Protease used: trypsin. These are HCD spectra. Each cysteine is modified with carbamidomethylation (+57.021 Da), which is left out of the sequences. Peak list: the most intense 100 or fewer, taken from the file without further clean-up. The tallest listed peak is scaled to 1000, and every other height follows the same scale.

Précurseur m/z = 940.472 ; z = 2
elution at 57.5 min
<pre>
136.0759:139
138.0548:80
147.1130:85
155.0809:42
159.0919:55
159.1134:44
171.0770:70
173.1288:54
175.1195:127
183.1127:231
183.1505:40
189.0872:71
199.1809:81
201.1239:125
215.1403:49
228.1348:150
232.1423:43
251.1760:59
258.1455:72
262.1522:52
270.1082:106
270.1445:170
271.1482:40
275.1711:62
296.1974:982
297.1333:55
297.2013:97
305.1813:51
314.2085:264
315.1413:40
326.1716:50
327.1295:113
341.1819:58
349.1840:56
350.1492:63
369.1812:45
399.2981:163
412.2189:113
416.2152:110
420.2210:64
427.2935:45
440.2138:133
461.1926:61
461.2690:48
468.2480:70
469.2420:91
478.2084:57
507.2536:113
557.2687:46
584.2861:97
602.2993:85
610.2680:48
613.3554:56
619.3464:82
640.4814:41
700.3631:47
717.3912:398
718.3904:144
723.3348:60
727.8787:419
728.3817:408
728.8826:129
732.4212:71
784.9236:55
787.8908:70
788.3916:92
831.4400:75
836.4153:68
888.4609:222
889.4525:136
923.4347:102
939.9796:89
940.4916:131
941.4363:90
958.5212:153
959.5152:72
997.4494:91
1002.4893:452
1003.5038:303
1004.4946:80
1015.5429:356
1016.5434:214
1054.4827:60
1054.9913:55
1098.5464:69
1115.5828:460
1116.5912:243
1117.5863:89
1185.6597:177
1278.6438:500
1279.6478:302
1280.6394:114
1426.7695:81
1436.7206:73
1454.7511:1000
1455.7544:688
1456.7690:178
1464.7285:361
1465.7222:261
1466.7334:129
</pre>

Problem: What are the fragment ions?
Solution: 136.0759 Y immonium; 159.0919 W immonium; 171.0770 b2-H2O; 175.1195 y1; 189.0872 b2; 262.1522 y2; 270.1445 b3-H2O; 271.1482 b3-H2O 13C; 349.1840 y3; 412.2189 int(NPLS); 416.2152 b4; 420.2210 y4; 478.2084 int(QWY); 507.2536 y5; 584.2861 b5-H2O; 602.2993 b5; 700.3631 y7-NH3; 717.3912 y7; 718.3904 y7 13C; 787.8908 y14-H2O²⁺; 788.3916 y14-H2O²⁺ 13C; 831.4400 y8; 888.4609 y9; 1115.5828 y11; 1116.5912 y11 13C; 1117.5863 y11 13C2; 1278.6438 y12; 1279.6478 y12 13C; 1464.7285 y13; 1465.7222 y13 13C; 1466.7334 y13 13C2

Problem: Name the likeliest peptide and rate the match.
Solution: TSVQWYLNGNPLSASSR (99%)